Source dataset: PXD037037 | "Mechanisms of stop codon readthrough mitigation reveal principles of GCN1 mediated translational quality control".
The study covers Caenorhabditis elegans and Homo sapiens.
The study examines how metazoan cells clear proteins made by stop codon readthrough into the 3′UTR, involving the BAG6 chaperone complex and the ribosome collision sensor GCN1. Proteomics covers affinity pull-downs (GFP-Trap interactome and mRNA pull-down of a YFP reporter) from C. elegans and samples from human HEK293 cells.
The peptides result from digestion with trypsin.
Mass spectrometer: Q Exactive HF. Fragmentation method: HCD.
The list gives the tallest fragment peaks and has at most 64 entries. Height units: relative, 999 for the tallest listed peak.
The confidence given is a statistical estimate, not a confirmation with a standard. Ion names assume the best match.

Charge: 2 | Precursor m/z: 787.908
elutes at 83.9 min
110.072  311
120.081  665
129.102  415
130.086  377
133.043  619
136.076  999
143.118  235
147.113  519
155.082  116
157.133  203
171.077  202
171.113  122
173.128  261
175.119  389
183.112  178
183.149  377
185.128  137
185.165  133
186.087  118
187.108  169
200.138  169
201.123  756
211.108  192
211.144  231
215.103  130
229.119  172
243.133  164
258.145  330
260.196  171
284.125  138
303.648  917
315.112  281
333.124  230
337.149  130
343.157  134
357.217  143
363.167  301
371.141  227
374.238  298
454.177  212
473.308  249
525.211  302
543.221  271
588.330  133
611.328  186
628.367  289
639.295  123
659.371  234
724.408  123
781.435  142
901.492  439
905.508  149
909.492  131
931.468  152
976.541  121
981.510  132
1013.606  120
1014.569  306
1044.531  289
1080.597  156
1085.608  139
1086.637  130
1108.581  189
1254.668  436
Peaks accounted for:
129.10  y1-H2O
130.09  y1-NH3
133.04  immonium C(cam)
147.11  y1
201.12  a2
211.11  b2-H2O
229.12  b2
260.20  y2
315.11  internal C[Carbamidomethyl]TA-H2O
333.12  internal C[Carbamidomethyl]TA
357.22  y3-NH3
371.14  b3-H2O
374.24  y3
473.31  y4
543.22  b5-H2O
588.33  y5
659.37  y6
901.49  y8
1014.57  y9
1085.61  y10
Proposed peptide: EVC[Carbamidomethyl]TALLEADVNIK
Est. probability: 99%
Elemental formula: C67H115N17O24S; Monoisotopic mass: 1573.8022 Da; Explained intensity: 37%; Backbone bonds with an ion: 10 of 13; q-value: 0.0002; Source protein: Signal recognition particle subunit SRP54 (SRP54, P61011); Protein's organism: Homo sapiens; Precursor neutral mass: 1573.801 Da; Stretches of unproven order: E1-V2, C3-T4, L7-E8